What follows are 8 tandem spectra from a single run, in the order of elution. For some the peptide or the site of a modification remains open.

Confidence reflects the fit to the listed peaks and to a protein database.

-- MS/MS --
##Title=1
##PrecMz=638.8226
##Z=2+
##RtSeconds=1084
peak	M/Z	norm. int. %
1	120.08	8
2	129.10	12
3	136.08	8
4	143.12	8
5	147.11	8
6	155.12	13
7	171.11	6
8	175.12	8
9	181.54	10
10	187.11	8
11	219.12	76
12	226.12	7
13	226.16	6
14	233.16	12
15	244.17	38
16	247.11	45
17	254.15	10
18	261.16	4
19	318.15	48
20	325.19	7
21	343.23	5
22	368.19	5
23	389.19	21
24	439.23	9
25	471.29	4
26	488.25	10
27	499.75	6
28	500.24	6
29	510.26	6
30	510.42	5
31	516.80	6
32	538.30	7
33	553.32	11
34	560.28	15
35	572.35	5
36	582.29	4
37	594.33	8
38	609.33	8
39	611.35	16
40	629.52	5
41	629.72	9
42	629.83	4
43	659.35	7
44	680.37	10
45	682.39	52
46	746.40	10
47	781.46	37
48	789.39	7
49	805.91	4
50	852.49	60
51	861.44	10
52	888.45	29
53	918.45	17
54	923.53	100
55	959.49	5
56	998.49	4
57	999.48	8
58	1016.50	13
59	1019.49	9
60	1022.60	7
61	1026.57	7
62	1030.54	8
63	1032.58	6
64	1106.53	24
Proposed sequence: no reliable match

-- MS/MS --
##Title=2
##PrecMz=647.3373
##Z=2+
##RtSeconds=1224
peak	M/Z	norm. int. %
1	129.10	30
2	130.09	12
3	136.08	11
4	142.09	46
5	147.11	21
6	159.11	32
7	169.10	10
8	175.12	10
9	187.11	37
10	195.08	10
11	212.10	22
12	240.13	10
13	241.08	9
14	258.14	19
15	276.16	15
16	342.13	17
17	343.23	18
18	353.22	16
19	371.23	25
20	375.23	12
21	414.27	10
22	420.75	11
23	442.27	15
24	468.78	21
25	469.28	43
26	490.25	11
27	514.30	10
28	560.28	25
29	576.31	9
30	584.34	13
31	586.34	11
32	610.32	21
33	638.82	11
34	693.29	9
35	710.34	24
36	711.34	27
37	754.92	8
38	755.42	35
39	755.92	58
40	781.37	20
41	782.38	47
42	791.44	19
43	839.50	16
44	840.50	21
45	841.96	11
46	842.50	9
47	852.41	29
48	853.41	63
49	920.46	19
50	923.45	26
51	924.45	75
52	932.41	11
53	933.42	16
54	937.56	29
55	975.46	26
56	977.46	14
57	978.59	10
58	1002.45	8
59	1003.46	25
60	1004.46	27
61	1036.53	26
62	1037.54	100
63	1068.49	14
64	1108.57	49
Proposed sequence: K(+58.01)ALAAAGYDVEK
How sure: 75%
Explained peaks: 129.10 is y1-18, 130.09 is y1-17, 136.08 is immonium Y, 147.11 is y1, 159.11 is a1, 240.13 is b2-18, 258.14 is b2, 276.16 is y2, 343.23 is a3, 353.22 is b3-18, 371.23 is b3, 375.23 is y3, 414.27 is a4, 442.27 is b4, 490.25 is y4, 584.34 is b6, 638.82 is p-17^2, 710.34 is y6, 781.37 is y7, 852.41 is y8, 923.45 is y9, 1036.53 is y10

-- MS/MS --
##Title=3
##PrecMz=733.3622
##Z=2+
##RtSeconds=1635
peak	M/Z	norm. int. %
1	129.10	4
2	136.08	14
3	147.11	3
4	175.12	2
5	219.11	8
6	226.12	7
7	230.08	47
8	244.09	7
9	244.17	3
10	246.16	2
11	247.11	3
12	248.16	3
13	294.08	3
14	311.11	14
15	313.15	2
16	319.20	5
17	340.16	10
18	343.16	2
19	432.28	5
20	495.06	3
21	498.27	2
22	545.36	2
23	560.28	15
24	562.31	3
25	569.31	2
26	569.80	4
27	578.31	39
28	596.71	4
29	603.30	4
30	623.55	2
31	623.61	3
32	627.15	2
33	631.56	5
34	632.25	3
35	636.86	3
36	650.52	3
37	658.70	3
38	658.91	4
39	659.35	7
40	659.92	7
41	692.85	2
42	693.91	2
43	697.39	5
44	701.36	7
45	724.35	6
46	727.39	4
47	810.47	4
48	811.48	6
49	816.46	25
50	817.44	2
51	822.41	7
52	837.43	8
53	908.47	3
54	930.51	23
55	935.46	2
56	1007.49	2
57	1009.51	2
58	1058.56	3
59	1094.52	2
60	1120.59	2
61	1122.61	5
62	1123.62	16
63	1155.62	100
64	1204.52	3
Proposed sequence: YM(+15.99)PQNPC(+71.04)IIATK
How sure: 75%
Explained peaks: 129.10 is y1-18, 136.08 is immonium Y, 147.11 is y1, 226.12 is internal PQ, 247.11 is b2-64, 248.16 is y2, 311.11 is b2, 319.20 is y3, 340.16 is internal PQN, 432.28 is y4, 498.27 is internal PC(+71.04)II, 545.36 is y5, 569.31 is y10-18^2, 569.80 is y10-17^2, 578.31 is y10^2, 632.25 is b5-18, 701.36 is p-64^2, 724.35 is internal PQNPC(+71.04)I, 816.46 is y7, 930.51 is y8, 1058.56 is y9, 1155.62 is y10

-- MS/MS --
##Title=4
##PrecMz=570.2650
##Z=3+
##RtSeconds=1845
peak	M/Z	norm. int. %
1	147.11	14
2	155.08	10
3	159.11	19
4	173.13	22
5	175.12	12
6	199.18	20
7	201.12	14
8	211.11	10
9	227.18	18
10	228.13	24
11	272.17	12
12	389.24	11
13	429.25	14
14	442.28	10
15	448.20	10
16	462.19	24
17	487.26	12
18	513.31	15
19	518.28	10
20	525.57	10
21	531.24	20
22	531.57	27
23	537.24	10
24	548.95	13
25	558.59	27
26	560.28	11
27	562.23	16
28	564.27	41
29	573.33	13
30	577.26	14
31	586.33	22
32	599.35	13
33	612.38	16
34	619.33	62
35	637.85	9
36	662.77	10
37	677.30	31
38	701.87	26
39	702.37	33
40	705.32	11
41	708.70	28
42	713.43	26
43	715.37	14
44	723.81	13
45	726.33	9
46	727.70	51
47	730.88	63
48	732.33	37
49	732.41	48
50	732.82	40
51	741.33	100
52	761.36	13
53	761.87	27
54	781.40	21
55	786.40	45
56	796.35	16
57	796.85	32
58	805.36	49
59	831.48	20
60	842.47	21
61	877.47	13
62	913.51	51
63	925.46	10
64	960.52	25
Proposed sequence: VQQAESLEAESNLPR + a calcium ion in place of two protons (+37.947 Da) (site open)
How sure: 90%
Explained peaks: 175.12 is y1, 211.11 is b2-17, 228.13 is b2, 272.17 is y2, 537.24 is y14^3, 564.27 is p-18^3, 577.26 is y10^2, 586.33 is y5, 677.30 is y12^2, 715.37 is y6, 732.33 is y13-18^2, 732.82 is y13-17^2, 741.33 is y13^2, 796.35 is y14-18^2, 796.85 is y14-17^2, 805.36 is y14^2

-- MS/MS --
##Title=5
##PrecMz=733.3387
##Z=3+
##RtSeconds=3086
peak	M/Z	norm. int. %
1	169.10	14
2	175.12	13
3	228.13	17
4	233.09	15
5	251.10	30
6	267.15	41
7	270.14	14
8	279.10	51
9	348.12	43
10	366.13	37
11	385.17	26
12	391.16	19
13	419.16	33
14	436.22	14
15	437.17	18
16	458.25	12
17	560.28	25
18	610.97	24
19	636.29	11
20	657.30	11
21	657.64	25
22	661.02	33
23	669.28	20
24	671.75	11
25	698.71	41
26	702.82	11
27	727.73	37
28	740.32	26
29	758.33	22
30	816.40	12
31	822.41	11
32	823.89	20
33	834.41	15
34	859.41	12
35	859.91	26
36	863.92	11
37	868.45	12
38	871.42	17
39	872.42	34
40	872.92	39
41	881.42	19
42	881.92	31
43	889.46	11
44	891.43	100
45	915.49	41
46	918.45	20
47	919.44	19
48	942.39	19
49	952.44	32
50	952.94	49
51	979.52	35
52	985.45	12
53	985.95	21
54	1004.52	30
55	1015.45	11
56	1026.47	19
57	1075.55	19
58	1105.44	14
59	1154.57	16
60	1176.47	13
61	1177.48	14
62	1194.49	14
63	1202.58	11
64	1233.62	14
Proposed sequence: FFGEALEFN(+0.98)SHPSNSIGESK
How sure: 35%
Runners-up: FFGEALEFNSHPSN(+0.98)SIGESK - 15%
The peaks do not settle the modification site.
Explained peaks (first sequence): 267.15 is y5^2, 702.82 is y13^2, 758.33 is y14-18^2, 823.89 is y15^2, 859.41 is y16^2, 918.45 is y9, 952.44 is y18^2, 952.94 is y18^2 13C

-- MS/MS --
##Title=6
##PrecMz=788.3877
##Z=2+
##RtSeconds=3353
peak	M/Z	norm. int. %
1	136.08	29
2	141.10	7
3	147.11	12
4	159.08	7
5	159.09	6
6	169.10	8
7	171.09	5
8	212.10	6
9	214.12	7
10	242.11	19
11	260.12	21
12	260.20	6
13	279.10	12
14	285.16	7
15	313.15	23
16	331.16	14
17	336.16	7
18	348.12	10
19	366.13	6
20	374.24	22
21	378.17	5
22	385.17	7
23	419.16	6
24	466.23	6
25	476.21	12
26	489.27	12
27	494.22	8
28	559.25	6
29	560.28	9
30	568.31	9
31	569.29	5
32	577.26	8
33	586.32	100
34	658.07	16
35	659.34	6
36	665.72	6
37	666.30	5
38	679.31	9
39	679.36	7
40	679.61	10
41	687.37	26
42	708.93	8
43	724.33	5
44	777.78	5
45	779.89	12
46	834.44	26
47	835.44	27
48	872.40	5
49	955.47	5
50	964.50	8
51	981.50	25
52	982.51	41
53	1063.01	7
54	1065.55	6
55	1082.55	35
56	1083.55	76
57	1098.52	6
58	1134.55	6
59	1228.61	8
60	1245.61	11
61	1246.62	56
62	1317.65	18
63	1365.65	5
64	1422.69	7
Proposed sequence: TGTAYTFFTPN(+0.98)NIK
How sure: 95%
Explained peaks: 136.08 is immonium Y, 147.11 is y1, 159.08 is b2, 242.11 is b3-18, 260.12 is b3, 260.20 is y2, 313.15 is b4-18, 331.16 is b4, 336.16 is internal TAY, 374.24 is y3, 466.23 is a5, 476.21 is b5-18, 489.27 is y4, 494.22 is b5, 569.29 is y5-17, 577.26 is b6-18, 586.32 is y5, 687.37 is y6, 724.33 is b7-18, 834.44 is y7, 835.44 is y7 13C, 981.50 is y8, 1082.55 is y9, 1245.61 is y10

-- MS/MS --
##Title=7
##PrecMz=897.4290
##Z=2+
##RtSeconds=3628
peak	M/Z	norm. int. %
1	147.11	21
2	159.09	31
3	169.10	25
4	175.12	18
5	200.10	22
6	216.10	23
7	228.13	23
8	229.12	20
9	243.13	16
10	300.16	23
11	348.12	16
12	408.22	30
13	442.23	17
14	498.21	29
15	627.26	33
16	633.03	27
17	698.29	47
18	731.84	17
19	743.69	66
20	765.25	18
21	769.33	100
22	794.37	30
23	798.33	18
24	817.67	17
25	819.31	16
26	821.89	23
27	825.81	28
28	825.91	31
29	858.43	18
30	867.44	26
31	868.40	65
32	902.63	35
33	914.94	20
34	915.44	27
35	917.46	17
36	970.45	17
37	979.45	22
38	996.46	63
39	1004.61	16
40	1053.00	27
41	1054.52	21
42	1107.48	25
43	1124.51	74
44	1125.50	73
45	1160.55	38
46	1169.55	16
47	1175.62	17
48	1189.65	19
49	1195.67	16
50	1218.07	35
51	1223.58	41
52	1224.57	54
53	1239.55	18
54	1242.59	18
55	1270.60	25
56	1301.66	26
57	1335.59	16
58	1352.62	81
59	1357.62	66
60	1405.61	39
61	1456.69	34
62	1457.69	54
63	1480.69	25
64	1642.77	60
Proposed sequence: ELAQQVQ(+0.98)QVAAEYC(+57.02)R
How sure: 60%
Runners-up: ELAQQ(+0.98)VQQVAAEYC(+57.02)R - 35%
The peaks do not settle the modification site.
Explained peaks (first sequence): 175.12 is y1, 243.13 is b2, 442.23 is b4, 498.21 is y3, 627.26 is y4, 698.29 is y5, 731.84 is y12-18^2, 769.33 is y6, 868.40 is y7, 996.46 is y8, 1107.48 is y9-18, 1125.50 is y9, 1224.57 is y10, 1335.59 is y11-17, 1352.62 is y11, 1480.69 is y12

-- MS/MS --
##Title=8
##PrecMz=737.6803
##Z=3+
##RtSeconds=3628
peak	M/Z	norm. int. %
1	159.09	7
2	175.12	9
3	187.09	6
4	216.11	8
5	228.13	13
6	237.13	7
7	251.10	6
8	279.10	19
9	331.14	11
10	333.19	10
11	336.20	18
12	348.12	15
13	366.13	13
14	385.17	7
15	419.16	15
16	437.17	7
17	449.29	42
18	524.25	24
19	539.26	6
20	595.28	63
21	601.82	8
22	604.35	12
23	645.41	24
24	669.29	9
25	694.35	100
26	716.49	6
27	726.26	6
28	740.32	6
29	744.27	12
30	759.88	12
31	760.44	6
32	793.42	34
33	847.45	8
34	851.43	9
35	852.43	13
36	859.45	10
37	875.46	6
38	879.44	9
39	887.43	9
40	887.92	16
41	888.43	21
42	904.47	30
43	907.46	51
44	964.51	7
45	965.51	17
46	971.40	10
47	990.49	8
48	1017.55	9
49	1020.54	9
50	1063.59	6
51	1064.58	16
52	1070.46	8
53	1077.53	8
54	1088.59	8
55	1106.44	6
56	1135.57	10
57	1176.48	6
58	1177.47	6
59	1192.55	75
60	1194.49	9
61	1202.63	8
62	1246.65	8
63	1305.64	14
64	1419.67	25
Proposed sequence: RGLVAAYSGDSDN(+0.98)EEELVER at M+1
How sure: 30%
Explained peaks: 175.12 is y1, 539.26 is b11^2, 875.46 is b9, 990.49 is b10, 1077.53 is b11, 1192.55 is b12

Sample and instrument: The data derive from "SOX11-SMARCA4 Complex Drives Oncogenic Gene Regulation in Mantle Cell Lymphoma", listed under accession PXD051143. Source species: Homo sapiens. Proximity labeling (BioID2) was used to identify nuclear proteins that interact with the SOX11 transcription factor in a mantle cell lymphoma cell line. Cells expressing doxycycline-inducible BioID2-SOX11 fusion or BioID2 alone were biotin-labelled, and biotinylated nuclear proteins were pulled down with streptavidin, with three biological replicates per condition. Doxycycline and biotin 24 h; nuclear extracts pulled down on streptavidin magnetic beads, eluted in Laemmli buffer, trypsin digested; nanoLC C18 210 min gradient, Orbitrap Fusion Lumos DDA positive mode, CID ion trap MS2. Conditions of this sample: strain: JVM2; material: nuclear protein extract; genotype: BioID2-SOX11 fusion; treatment: doxycycline 0.1 ug/mL and biotin 50 uM; time: 24 h; extract: streptavidin pull-down of biotinylated proteins. The digestion used trypsin. Precursors were fragmented using HCD; instrument: Orbitrap Fusion Lumos.